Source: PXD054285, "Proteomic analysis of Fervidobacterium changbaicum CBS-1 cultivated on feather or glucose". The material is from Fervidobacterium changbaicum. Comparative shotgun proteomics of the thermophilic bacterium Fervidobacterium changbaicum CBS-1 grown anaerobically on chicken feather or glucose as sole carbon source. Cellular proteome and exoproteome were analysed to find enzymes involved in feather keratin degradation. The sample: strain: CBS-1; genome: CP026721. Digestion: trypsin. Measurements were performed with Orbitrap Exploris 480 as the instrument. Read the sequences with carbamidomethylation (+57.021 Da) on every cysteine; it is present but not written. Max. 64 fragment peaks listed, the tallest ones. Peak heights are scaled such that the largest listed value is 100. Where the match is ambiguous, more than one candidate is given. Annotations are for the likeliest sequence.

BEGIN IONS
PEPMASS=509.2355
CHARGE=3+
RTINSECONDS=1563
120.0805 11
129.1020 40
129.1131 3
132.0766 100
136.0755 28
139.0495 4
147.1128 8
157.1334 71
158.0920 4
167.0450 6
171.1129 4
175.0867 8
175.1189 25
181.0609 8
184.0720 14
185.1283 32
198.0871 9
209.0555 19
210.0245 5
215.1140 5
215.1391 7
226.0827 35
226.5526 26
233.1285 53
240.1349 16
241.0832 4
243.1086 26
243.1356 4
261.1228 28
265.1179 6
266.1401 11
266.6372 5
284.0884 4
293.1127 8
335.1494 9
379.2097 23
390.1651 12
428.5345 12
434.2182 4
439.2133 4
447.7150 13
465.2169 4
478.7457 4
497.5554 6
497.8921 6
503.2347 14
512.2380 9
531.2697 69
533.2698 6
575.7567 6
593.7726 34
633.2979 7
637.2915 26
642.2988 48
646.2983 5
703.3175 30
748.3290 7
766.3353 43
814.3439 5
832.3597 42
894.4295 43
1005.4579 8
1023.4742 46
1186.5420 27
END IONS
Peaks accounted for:
| m/z | ion |
|---|---|
| 175.1189 | y1+ +R |
| 379.2097 | y3+ +GF |
| 637.2915 | y5+ +EE |
| 766.3353 | y6+ +E |
| 894.4295 | y7+ +K |
| 447.7150 | y7++ |
| 1023.4742 | y8+ +E |
| 512.2380 | y8++ |
| 1186.5420 | y9+ +Y |
| 593.7726 | y9++ |
| 642.2988 | y10++ +P |
| 428.5345 | y10+++ |
| 243.1086 | b2+ +NQ |
| 158.0920 | y1-NH3+ |
| 748.3290 | y6-H2O+ |
| 1005.4579 | y8-H2O+ |
| 633.2979 | y10-H2O++ |
| 226.0827 | b2-NH3+ |
| 215.1140 | a2+ |
| 233.1285 | internal-PY-CO |
| 261.1228 | internal-PY |
| 265.1179 | internal-YE-CO |
| 293.1127 | internal-YE |
| 390.1651 | internal-PYE |
| 120.0805 | Imm-F |
| 129.1131 | Imm-R |
| 136.0755 | Imm-Y |
Candidates, best first: {"NQPYEKEEEGFR": "near certain, 99%"}
Modifications: none | Chemical formula: C66H96N18O24 | Calculated monoisotopic mass: 1524.6845 Da | Explained intensity: 49% | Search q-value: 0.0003 | From protein: Phosphoesterase (CBS1_10060, A0ABX5QUK5) | Residues: 82-93 | Protein's organism: Fervidobacterium changbaicum | Neutral mass: 1524.685 Da